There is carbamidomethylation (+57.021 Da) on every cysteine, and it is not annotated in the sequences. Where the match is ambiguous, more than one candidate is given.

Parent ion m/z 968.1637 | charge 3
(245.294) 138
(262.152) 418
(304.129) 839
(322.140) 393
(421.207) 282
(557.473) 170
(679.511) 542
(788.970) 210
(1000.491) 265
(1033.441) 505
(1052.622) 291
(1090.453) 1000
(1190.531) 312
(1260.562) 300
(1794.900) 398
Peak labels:
- y2 +SR, 262.152
- y8, 1033.441
- y9 +G, 1090.453
- y11 +AV, 1260.562
- b3 +SSF, 322.140
- b4 +V, 421.207
- b3-H2O, 304.129
First choice: SSFVPSPIVFVAGLAVAAVGGYYCLDSR (confidence 60%)

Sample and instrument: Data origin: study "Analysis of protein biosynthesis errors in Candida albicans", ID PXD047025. The sample was sourced from Candida albicans. Experimental condition: strain: T0; genotype: wild type; material: cells; medium: YPD; time: exponential phase (OD 1.0-1.5). Peptides were produced with trypsin as the protease. Mass spectrometer: Q Exactive.